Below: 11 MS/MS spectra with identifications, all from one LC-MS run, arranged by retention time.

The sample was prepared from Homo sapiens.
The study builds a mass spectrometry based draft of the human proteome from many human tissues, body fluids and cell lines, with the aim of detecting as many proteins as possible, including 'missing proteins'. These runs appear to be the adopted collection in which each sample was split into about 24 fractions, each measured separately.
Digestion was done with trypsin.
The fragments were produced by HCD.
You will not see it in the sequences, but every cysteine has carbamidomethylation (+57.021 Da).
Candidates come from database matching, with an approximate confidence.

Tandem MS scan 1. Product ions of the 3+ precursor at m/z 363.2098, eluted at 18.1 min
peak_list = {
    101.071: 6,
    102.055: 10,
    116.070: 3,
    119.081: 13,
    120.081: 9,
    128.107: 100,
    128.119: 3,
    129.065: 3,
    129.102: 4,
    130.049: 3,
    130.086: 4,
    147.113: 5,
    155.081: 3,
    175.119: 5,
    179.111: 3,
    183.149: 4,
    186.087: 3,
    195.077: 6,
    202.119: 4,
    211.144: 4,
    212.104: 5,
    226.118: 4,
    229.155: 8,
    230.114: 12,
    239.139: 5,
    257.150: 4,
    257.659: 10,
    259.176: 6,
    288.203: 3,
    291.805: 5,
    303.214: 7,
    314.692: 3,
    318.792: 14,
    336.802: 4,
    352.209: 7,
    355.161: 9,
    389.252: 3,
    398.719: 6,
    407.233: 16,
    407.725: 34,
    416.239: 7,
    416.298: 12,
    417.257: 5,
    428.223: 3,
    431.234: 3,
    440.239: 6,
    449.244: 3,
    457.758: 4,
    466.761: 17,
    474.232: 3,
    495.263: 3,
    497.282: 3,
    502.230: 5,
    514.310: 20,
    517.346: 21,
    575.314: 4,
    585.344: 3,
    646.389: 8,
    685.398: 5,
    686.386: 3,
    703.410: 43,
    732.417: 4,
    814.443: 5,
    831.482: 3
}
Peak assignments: 147.11 (y1); 303.21 (y2); 416.30 (y3); 517.35 (y4); 259.18 (y4++); 646.39 (y5); 703.41 (y6); 352.21 (y6++); 416.24 (y7++); 466.76 (y8++); 257.15 (b2); 129.10 (y1-H2O); 130.09 (y1-NH3); 314.69 (y5-H2O++); 685.40 (y6-H2O); 686.39 (y6-NH3); 814.44 (y7-NH3); 407.23 (y7-H2O++); 407.73 (y7-NH3++); 457.76 (y8-H2O++); 239.14 (b2-H2O); 128.11 (a1); 229.16 (a2); 186.09 (internal QG); 202.12 (internal TQ-CO); 212.10 (internal TQ-H2O); 230.11 (internal TQ); 101.07 (imm(Q)); 102.06 (imm(E))
Ranking:
1. [Acetyl]-LTQGETLRK | very high
Theoretical neutral mass: 1086.6033 Da | Matched intensity: 67% | Protein's organism: Homo sapiens | Measured neutral mass: 1086.608 Da | Residues the ladder does not order: none

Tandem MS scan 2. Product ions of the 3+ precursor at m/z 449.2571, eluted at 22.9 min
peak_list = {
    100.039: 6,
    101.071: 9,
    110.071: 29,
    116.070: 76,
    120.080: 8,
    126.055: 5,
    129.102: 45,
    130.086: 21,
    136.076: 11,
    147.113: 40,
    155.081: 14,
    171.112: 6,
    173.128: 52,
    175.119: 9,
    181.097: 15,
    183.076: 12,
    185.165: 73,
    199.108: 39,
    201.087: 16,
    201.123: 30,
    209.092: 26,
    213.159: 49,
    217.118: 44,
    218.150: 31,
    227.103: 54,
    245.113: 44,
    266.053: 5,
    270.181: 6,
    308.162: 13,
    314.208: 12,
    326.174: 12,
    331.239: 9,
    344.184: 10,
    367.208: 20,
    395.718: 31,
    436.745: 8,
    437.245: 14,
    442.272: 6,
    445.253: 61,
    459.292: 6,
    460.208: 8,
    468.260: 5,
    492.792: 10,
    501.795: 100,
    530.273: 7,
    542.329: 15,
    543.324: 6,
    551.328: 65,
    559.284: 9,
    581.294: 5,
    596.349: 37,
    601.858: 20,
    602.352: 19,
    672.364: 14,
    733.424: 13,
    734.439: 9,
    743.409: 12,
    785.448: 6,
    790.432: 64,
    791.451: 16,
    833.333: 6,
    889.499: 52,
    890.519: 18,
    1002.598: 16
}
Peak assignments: 147.11 (y1); 218.15 (y2); 459.29 (y4); 596.35 (y5); 367.21 (y6++); 790.43 (y7); 395.72 (y7++); 889.50 (y8); 445.25 (y8++); 501.80 (y9++); 551.33 (y10++); 601.86 (y11++); 245.11 (b2); 344.18 (b3); 129.10 (y1-H2O); 130.09 (y1-NH3); 201.12 (y2-NH3); 314.21 (y3-NH3); 436.75 (y8-NH3++); 227.10 (b2-H2O); 326.17 (b3-H2O); 116.07 (a1); 217.12 (a2); 185.17 (internal VI-CO); 213.16 (internal VI); 270.18 (internal IVG); 460.21 (internal GHHQ); 101.07 (imm(Q)); 110.07 (imm(H))
Ranking:
1. [Acetyl]-TTVIVGHHQLAK | very high
Theoretical neutral mass: 1344.7514 Da | Matched intensity: 70% | Protein's organism: Homo sapiens | Measured neutral mass: 1344.749 Da | Residues the ladder does not order: Q9-L10

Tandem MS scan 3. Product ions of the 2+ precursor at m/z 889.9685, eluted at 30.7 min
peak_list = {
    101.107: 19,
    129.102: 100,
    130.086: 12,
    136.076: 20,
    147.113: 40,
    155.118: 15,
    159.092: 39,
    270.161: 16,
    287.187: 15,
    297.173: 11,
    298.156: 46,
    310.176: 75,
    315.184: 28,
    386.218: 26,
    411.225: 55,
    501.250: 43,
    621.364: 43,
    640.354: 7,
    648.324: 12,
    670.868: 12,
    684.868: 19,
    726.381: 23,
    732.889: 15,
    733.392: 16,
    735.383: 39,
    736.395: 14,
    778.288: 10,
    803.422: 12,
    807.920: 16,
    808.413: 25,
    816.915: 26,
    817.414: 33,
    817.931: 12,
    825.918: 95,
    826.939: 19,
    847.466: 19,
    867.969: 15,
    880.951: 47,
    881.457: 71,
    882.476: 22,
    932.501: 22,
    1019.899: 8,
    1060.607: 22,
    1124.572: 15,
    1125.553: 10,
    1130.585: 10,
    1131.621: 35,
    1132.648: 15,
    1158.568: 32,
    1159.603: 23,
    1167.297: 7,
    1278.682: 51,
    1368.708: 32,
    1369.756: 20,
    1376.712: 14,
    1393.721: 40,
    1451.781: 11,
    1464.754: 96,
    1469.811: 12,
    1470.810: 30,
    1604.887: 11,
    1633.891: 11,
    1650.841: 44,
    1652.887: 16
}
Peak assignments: 147.11 (y1); 310.18 (y2); 411.23 (y3); 621.36 (y5); 847.47 (y7); 1131.62 (y10); 1278.68 (y11); 1393.72 (y12); 1464.75 (y13); 732.89 (y13++); 1650.84 (y14); 825.92 (y14++); 315.18 (b2); 386.22 (b3); 501.25 (b4); 648.32 (b5); 1158.57 (b10); 1368.71 (b12); 684.87 (b12++); 735.38 (b13++); 816.92 (b14++); 129.10 (y1-H2O); 130.09 (y1-NH3); 1376.71 (y12-NH3); 817.41 (y14-NH3++); 297.17 (b2-H2O); 298.16 (b2-NH3); 726.38 (b13-H2O++); 807.92 (b14-H2O++); 808.41 (b14-NH3++); 101.11 (a1); 287.19 (a2); 1130.59 (a10); 880.95 (prec-H2O++); 881.46 (prec-NH3++); 136.08 (imm(Y)); 159.09 (imm(W)); 733.39 (y13++ isotope)
Ranking:
1. KWADFAGRPEPLTYK | very high
Theoretical neutral mass: 1777.9152 Da | Matched intensity: 78% | Protein's organism: Homo sapiens | Measured neutral mass: 1777.922 Da | Residues the ladder does not order: A6-R8, P9-E10, P11-L12

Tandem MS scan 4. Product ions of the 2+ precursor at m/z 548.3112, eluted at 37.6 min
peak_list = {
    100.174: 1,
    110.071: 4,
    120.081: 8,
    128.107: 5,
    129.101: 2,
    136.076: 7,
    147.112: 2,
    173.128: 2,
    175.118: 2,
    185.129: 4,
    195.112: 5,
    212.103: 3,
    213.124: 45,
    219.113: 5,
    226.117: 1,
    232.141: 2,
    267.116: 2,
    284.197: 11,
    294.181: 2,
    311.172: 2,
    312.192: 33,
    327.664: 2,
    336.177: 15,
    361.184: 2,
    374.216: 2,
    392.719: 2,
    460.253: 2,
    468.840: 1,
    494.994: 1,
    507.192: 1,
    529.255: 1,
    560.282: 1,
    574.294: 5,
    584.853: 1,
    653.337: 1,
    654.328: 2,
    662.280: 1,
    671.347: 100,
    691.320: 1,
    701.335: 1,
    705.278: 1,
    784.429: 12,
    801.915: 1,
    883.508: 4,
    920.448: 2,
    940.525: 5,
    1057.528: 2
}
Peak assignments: 175.12 (y1); 232.14 (y2); 361.18 (y3); 460.25 (y4); 574.29 (y5); 671.35 (y6); 336.18 (y6++); 784.43 (y7); 392.72 (y7++); 883.51 (y8); 940.53 (y9); 213.12 (b2); 312.19 (b3); 653.34 (y6-H2O); 327.66 (y6-NH3++); 195.11 (b2-H2O); 294.18 (b3-H2O); 128.11 (a1); 185.13 (a2); 284.20 (a3); 212.10 (internal PN); 311.17 (internal PNV)
Ranking:
1. [Acetyl]-LGVIPNVEGR | very high
Theoretical neutral mass: 1094.6084 Da | Matched intensity: 83% | Protein's organism: Homo sapiens | Measured neutral mass: 1094.608 Da | Residues the ladder does not order: none

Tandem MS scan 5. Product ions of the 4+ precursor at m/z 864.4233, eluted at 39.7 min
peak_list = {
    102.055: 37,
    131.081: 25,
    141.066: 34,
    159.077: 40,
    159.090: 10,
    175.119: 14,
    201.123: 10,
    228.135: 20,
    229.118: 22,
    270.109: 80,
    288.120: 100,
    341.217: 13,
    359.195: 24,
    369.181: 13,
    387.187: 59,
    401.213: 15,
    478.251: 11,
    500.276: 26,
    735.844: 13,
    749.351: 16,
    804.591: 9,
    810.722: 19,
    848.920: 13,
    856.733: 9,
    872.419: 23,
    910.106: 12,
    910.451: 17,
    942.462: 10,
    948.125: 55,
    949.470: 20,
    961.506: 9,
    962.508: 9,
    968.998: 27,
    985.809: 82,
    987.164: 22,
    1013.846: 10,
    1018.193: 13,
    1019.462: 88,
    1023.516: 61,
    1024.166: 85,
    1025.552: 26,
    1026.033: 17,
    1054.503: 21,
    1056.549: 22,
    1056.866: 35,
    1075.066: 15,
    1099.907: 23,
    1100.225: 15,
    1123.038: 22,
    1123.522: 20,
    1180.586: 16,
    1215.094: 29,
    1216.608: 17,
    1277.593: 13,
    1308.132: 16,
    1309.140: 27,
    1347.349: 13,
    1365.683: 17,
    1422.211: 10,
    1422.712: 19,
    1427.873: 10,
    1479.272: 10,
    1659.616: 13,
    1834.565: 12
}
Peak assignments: 175.12 (y1); 401.21 (y3); 1019.46 (y8); 735.84 (y11++); 872.42 (y20+++); 910.11 (y21+++); 948.13 (y22+++); 985.81 (y23+++); 1023.52 (y24+++); 159.08 (b2); 288.12 (b3); 387.19 (b4); 500.28 (b5); 141.07 (b2-H2O); 270.11 (b3-H2O); 369.18 (b4-H2O); 131.08 (a2); 359.20 (a4); 201.12 (internal EV-CO); 228.14 (internal IN); 229.12 (internal EV); 341.22 (internal IIN); 102.06 (imm(E)); 159.09 (imm(W))
Ranking:
1. GTEVIINLWALHHNEKEWHQPDQFMPER | high
Theoretical neutral mass: 3453.6677 Da | Matched intensity: 54% | Protein's organism: Homo sapiens | Measured neutral mass: 3453.664 Da | Residues the ladder does not order: G1-T2, W9-E17, W18-Q20, P21-M25, P26-E27

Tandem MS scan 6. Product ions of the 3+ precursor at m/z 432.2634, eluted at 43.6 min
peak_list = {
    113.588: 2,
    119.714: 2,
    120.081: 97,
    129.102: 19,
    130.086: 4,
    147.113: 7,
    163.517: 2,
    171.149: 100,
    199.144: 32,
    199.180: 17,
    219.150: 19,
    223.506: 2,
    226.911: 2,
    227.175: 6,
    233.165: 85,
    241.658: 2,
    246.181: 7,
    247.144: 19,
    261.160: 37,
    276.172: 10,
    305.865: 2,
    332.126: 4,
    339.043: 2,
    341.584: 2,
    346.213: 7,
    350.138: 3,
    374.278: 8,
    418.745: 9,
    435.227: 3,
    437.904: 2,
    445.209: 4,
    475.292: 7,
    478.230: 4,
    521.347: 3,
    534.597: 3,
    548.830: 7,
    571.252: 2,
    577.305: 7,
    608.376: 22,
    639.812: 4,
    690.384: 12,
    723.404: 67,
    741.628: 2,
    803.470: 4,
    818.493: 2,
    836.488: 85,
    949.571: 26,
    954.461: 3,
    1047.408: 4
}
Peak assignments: 147.11 (y1); 246.18 (y2); 374.28 (y3); 521.35 (y4); 608.38 (y5); 723.40 (y6); 836.49 (y7); 418.75 (y7++); 949.57 (y8); 475.29 (y8++); 548.83 (y9++); 199.14 (b2); 346.21 (b3); 129.10 (y1-H2O); 130.09 (y1-NH3); 171.15 (a2); 199.18 (internal LI-CO); 219.15 (internal VF-CO); 227.18 (internal LI); 233.17 (internal FL-CO); 247.14 (internal VF); 261.16 (internal FL); 276.17 (internal FK); 332.13 (internal DSF-H2O); 350.14 (internal DSF); 478.23 (internal DSFK); 120.08 (imm(F))
Ranking:
1. VVFLIDSFKVK | very high
Theoretical neutral mass: 1293.7697 Da | Matched intensity: 91% | Protein's organism: Homo sapiens | Measured neutral mass: 1293.768 Da | Residues the ladder does not order: none

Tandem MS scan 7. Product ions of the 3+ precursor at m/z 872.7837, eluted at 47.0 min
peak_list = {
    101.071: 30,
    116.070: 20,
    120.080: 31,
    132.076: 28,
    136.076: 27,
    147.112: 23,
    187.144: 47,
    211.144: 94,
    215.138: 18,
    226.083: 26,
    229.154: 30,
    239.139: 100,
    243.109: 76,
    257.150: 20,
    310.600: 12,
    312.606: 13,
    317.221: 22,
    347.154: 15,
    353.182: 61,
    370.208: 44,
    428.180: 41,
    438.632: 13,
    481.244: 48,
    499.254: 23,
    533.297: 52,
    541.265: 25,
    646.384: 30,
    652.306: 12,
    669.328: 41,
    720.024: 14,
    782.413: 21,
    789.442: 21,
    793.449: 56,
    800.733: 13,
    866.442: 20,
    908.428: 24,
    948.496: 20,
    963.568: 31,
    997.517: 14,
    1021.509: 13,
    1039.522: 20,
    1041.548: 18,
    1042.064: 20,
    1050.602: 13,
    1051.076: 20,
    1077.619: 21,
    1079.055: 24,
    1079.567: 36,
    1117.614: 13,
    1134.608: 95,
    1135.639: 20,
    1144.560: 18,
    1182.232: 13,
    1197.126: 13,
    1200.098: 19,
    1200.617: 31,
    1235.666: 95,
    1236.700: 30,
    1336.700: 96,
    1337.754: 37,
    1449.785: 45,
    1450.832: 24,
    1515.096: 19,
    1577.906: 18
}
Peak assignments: 147.11 (y1); 317.22 (y3); 533.30 (y5); 646.38 (y6); 793.45 (y7); 963.57 (y9); 1077.62 (y10); 1134.61 (y11); 1235.67 (y12); 1336.70 (y13); 1449.79 (y14); 789.44 (y15++); 257.15 (b2); 499.25 (b4); 1039.52 (b9); 1117.61 (y11-NH3); 239.14 (b2-H2O); 353.18 (b3-H2O); 481.24 (b4-H2O); 908.43 (b8-H2O); 1021.51 (b9-H2O); 116.07 (a1); 229.15 (a2); 187.14 (internal LT-CO); 215.14 (internal LT); 243.11 (internal NQ); 370.21 (internal QLQ); 428.18 (internal QPDS); 541.27 (internal PDSQL); 669.33 (internal PDSQLQ); 101.07 (imm(Q)); 120.08 (imm(F))
Ranking:
1. [Acetyl]-TLNQPDSQLQLTTGNGLFLSEGLK | very high
Theoretical neutral mass: 2615.3443 Da | Matched intensity: 65% | Protein's organism: Homo sapiens | Measured neutral mass: 2615.329 Da | Residues the ladder does not order: T1-L2, N3-Q4, P5-L9, G16-L17, S20-E21, G22-L23

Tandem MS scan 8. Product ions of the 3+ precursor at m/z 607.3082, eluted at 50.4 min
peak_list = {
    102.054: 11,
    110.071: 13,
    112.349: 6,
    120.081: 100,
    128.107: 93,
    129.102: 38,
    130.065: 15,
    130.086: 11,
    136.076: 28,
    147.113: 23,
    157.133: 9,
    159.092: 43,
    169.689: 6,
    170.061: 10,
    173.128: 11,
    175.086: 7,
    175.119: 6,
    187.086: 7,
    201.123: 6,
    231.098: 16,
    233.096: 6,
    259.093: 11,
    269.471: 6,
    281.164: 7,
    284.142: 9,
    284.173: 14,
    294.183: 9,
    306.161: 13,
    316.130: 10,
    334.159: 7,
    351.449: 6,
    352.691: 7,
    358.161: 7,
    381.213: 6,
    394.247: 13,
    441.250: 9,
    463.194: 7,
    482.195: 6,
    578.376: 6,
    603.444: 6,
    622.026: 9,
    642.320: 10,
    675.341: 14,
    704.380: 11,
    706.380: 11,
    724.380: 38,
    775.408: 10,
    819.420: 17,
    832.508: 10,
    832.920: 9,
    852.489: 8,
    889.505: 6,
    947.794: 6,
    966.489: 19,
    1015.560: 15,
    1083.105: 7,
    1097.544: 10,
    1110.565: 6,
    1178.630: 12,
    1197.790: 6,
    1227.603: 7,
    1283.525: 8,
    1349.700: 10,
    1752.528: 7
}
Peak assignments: 147.11 (y1); 294.18 (y2); 441.25 (y3); 724.38 (y5); 852.49 (y6); 1015.56 (y7); 1178.63 (y8); 1349.70 (y10); 675.34 (y10++); 775.41 (y12++); 642.32 (b6); 130.09 (y1-NH3); 129.10 (a1); 120.08 (imm(F)); 136.08 (imm(Y)); 159.09 (imm(W))
Ranking:
1. [Carbamyl]-LNSIGNYYKPWFFK | very high
Theoretical neutral mass: 1818.9093 Da | Matched intensity: 42% | Protein's organism: Homo sapiens | Measured neutral mass: 1818.903 Da | Residues the ladder does not order: L1-N2, S3-I4, G5-N6, P10-W11

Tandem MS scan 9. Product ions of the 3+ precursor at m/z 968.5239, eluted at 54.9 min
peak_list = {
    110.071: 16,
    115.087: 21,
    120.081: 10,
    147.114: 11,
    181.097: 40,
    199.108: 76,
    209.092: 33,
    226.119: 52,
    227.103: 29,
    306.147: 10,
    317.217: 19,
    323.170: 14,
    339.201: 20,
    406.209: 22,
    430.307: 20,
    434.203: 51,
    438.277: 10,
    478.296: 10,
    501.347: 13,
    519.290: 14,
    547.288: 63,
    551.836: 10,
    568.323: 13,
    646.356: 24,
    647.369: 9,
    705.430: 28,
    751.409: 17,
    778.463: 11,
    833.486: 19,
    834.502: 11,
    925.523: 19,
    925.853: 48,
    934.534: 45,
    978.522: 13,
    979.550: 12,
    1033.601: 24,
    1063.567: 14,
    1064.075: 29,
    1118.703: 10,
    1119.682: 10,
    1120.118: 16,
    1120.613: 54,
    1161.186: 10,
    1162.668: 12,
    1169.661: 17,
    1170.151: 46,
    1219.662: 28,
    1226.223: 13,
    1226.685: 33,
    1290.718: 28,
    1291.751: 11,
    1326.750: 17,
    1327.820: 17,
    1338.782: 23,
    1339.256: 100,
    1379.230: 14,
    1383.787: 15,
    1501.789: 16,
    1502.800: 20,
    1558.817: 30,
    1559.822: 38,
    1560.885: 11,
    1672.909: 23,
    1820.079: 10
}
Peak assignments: 147.11 (y1); 317.22 (y3); 430.31 (y4); 501.35 (y5); 705.43 (y7); 833.49 (y8); 934.53 (y9); 1033.60 (y10); 1162.67 (y11); 1219.66 (y12); 1290.72 (y13); 1502.80 (y15); 1559.82 (y16); 1672.91 (y17); 1064.08 (y21++); 1120.61 (y22++); 1170.15 (y23++); 1226.69 (y24++); 1339.26 (y26++); 925.52 (y27+++); 227.10 (b2); 1379.23 (b27++); 209.09 (b2-H2O); 306.15 (b3-H2O); 434.20 (b4-H2O); 547.29 (b5-H2O); 646.36 (b6-H2O); 1326.75 (b12-H2O); 1383.79 (b13-H2O); 199.11 (a2); 226.12 (internal PQ); 323.17 (internal PPQ); 438.28 (internal PQLV); 110.07 (imm(H)); 120.08 (imm(F)); 925.85 (y27+++ isotope)
Ranking:
1. EPPQLVLGLHFLGPN[Deamidated]AGEVTQGFALGIK | very high
Theoretical neutral mass: 2902.5593 Da | Matched intensity: 72% | Protein's organism: Homo sapiens | Measured neutral mass: 2902.550 Da | Residues the ladder does not order: P3-Q4, G8-F11, P14-N15, G22-F23, G26-I27

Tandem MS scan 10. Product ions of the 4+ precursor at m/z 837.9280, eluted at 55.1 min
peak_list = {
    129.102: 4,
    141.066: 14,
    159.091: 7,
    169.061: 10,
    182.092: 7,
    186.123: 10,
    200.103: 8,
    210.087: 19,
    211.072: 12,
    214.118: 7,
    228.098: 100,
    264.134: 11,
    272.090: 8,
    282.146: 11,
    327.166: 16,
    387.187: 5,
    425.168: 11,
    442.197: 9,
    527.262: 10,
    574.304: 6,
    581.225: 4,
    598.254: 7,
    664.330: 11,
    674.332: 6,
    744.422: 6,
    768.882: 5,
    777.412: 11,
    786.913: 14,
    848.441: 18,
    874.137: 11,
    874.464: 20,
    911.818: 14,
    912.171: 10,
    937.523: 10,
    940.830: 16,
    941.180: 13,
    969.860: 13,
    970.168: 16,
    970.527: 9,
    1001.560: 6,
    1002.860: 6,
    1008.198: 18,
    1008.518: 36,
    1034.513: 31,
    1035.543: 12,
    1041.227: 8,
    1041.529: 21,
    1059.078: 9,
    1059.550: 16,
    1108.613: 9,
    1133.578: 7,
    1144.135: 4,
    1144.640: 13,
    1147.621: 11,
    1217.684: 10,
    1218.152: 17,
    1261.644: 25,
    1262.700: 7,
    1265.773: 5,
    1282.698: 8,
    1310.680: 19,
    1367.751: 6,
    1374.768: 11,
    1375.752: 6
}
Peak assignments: 527.26 (y4); 264.13 (y4++); 664.33 (y5); 777.41 (y6); 848.44 (y7); 1034.51 (y8); 1147.62 (y9); 574.30 (y9++); 1261.64 (y10); 744.42 (y12++); 937.52 (y16++); 1001.56 (y17++); 1059.08 (y18++); 1108.61 (y19++); 1144.14 (y20++); 1310.68 (y23++); 874.14 (y23+++); 911.82 (y24+++); 940.83 (y25+++); 969.86 (y26+++); 1008.20 (y27+++); 1041.23 (y28+++); 228.10 (b2); 327.17 (b3); 442.20 (b4); 129.10 (y1-H2O); 210.09 (b2-H2O); 211.07 (b2-NH3); 425.17 (b4-NH3); 598.25 (b6-H2O); 1035.54 (b20-H2O++); 200.10 (a2); 186.12 (internal KG); 159.09 (imm(W)); 874.46 (y23+++ isotope)
Ranking:
1. [Acetyl]-ANVDSSIGEFAVDKGTEVIINLWALHHNEK | very high
Theoretical neutral mass: 3347.6786 Da | Matched intensity: 63% | Protein's organism: Homo sapiens | Measured neutral mass: 3347.683 Da | Residues the ladder does not order: A1-N2, G8-F10, G15-V18, H27-K30

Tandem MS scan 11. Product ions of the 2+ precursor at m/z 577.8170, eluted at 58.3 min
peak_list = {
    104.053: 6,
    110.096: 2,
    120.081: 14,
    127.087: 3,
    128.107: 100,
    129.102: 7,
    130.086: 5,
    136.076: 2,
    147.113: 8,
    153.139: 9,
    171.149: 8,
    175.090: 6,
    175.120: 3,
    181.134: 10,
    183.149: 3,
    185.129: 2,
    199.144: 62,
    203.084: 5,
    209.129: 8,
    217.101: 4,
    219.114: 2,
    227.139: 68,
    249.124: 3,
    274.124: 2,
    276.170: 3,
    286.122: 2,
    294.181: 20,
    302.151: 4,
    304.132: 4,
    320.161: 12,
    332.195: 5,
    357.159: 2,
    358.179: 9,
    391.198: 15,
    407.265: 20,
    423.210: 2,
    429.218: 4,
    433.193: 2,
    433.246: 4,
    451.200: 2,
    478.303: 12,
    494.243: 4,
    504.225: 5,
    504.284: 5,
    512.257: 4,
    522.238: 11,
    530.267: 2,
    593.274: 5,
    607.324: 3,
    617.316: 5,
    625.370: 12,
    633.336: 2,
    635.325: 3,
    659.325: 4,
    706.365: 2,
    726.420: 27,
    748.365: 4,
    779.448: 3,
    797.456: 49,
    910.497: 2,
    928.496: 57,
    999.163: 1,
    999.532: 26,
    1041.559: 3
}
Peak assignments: 147.11 (y1); 294.18 (y2); 407.27 (y3); 478.30 (y4); 625.37 (y5); 726.42 (y6); 797.46 (y7); 928.50 (y8); 999.53 (y9); 227.14 (b2); 358.18 (b3); 429.22 (b4); 530.27 (b5); 748.37 (b7); 129.10 (y1-H2O); 130.09 (y1-NH3); 276.17 (y2-H2O); 779.45 (y7-H2O); 209.13 (b2-H2O); 512.26 (b5-H2O); 659.33 (b6-H2O); 128.11 (a1); 199.14 (a2); 175.09 (internal AM-CO); 185.13 (internal AL); 203.08 (internal AM); 219.11 (internal FA); 249.12 (internal TF); 274.12 (internal AMA); 286.12 (internal MAT-H2O); 302.15 (internal ATF-H2O); 304.13 (internal MAT); 320.16 (internal ATF); 332.20 (internal FAL); 391.20 (internal ATFA); 433.25 (internal TFAL); 451.20 (internal MATF); 104.05 (imm(M)); 120.08 (imm(F))
Ranking:
1. [Acetyl]-LAMATFALFK | very high
Theoretical neutral mass: 1153.6206 Da | Matched intensity: 86% | Protein's organism: Homo sapiens | Measured neutral mass: 1153.619 Da | Residues the ladder does not order: none